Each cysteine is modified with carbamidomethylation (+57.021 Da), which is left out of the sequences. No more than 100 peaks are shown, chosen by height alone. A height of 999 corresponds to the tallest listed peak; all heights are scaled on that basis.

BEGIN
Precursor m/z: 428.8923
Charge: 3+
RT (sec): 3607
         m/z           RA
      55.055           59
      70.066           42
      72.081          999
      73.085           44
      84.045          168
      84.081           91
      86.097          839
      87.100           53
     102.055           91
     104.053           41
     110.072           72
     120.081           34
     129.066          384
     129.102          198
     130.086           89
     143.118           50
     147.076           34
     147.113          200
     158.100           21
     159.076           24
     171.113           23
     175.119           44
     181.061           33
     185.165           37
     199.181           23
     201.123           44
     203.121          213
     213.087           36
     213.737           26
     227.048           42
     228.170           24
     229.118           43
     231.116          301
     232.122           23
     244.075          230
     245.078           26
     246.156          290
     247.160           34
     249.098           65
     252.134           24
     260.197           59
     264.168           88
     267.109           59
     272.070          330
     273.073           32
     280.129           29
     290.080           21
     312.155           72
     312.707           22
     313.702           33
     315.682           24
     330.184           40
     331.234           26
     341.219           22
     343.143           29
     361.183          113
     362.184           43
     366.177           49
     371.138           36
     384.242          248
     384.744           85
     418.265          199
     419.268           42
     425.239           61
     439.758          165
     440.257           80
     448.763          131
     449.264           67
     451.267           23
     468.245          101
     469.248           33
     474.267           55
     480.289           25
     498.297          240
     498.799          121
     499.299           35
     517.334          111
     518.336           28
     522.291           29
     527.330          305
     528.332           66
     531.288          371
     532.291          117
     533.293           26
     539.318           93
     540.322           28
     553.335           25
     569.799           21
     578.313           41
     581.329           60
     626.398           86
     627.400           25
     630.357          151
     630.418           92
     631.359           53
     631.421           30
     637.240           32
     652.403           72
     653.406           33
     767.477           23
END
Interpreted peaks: 147.113: y1+ +K | 260.197: y2+ +L | 331.234: y3+ +A | 418.265: y4+ +S | 517.334: y5+ +V | 630.418: y6+ +L | 767.477: y7+ +H | 384.242: y7++ | 448.763: y8++ +E | 498.297: y9++ +V | 578.313: y10++ +C | 290.080: b2+ +EC | 129.102: y1-H2O+ | 130.086: y1-NH3+ | 201.123: y4-NH3++ | 439.758: y8-H2O++ | 569.799: y10-NH3++ | 272.070: b2-H2O+ | 371.138: b3-H2O+ | 637.240: b5-H2O+ | 102.055: a1+ | 159.076: internal SA | 229.118: internal VE | 249.098: internal EH-H2O | 267.109: internal EH | 366.177: internal VEH | 72.081: V immonium | 84.045: E-H2O immonium | 84.081: K-NH3 immonium | 86.097: L/I immonium | 110.072: H immonium | 73.085: V immonium isotope | 87.100: L/I immonium isotope | 273.073: b2-H2O+ isotope | 384.744: y7++ isotope | 419.268: y4+ isotope | 440.257: y8-H2O++ isotope | 449.264: y8++ isotope | 498.799: y9++ isotope | 499.299: y9++ 2nd isotope | 518.336: y5+ isotope | 631.421: y6+ isotope
Putative IDs: {"ECVEHLVSALK": "99%"}
Modifications: only the fixed ones | Chemical formula: C55H93N15O18S | Calculated monoisotopic mass: 1283.6544 Da | Error: +0.5 ppm | Intensity explained: 55% | Protein match: Aldose reductase (CNAG_05521, J9VWX4) | Protein's organism: Cryptococcus neoformans | Measured neutral mass: 1283.655 Da | Residues whose order the peaks leave open: none

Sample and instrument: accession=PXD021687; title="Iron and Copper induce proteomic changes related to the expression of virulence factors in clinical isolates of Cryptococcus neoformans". The biological source of the sample is Cryptococcus neoformans VNI. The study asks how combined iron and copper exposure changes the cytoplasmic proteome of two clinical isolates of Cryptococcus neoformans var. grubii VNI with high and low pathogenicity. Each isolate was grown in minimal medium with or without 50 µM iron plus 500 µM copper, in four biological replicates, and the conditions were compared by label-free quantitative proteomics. Sample details: strain: clinical isolate 2807 (VNI); material: cytoplasmic protein extract of yeast cells; medium: minimal medium. Protease used: trypsin. These spectra were measured on Q Exactive HF.